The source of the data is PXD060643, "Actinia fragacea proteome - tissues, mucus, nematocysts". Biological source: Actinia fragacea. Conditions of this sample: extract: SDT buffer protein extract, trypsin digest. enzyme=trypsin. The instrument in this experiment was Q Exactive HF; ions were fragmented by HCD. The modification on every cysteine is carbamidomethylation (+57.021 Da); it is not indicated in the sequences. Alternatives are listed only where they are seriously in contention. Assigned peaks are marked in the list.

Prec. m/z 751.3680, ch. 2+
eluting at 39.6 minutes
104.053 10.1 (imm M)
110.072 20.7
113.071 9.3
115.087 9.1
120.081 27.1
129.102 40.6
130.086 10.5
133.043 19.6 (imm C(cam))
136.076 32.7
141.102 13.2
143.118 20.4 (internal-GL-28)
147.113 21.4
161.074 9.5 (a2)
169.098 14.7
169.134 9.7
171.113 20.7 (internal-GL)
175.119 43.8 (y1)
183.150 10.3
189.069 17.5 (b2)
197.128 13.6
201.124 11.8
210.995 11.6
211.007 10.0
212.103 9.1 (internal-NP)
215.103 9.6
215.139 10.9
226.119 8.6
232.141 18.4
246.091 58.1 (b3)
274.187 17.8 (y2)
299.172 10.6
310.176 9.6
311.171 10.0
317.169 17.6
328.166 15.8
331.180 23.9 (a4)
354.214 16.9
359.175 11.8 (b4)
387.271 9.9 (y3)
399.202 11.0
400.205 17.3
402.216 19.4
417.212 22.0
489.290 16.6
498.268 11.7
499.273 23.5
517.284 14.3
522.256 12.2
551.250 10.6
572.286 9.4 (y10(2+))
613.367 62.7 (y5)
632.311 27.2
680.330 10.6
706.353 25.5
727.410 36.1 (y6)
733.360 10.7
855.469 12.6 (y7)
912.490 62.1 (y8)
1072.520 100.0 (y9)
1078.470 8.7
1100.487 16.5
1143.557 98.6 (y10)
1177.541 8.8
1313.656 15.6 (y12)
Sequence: GMGLACGQNPELVR, confident, 99%
Mass error: +2.5 ppm
Bonds covered: 11 of 13
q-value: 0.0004
Protein: Dihydropyrimidine dehydrogenase [NADP(+)] (LOC116293513, A0A6P8HKB1)
Neutral mass: 1500.721 Da